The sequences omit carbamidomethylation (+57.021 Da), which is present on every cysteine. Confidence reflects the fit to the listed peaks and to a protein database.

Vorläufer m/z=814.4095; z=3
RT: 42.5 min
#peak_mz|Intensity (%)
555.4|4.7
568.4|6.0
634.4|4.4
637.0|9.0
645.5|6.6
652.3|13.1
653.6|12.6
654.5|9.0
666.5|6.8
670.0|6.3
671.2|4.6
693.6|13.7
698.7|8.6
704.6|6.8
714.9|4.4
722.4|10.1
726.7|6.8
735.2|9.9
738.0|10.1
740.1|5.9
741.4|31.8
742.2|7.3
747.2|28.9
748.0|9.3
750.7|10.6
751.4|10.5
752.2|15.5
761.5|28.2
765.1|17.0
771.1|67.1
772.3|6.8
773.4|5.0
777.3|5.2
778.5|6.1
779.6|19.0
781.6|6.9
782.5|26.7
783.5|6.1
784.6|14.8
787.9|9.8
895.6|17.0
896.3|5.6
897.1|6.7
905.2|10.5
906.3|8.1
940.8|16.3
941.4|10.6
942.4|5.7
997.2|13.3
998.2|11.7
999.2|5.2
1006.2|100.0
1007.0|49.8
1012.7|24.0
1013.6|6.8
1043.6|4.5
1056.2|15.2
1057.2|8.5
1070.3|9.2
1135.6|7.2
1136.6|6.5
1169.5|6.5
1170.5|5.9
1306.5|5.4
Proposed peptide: TSNKPLMIIHHLDECPHSQAL 99%
Explained intensity: 44% | Backbone bonds with an ion: 13 of 20 | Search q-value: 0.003 | Source protein: Anterior gradient protein 2 homolog (AGR2, O95994) | Organism: Homo sapiens | Termini: one end was not made by the enzyme | Order not fixed by the main ion series: T1-N3, P5-M7, E14-C15, S18-Q19
Explained peaks: 555.4 (y_5), 568.4 (b_10^2+), 637.0 (b_11^2+), 652.3 (y_6), 693.6 (b_12^2+), 722.4 (y_12^2+), 747.2 (b_19^3+), 750.7 (b_13^2+), 771.1 (b_20^3+), 772.3 (b_7), 895.6 (b_15^2+), 941.4 (y_8), 942.4 (y_8 isotope), 1006.2 (y_17^2+), 1012.7 (b_17^2+), 1056.2 (y_9 or b_18^2+), 1070.3 (y_18^2+), 1135.6 (b_10), 1136.6 (b_10 isotope), 1169.5 (y_10), 1306.5 (y_11)

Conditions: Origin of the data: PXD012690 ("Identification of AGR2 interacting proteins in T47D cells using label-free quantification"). Taxonomy: Homo sapiens. The enzyme used for digestion was trypsin. Instrument: LTQ Orbitrap Velos; fragmentation: CID. Expect fragment mass errors of up to 0.5 m/z.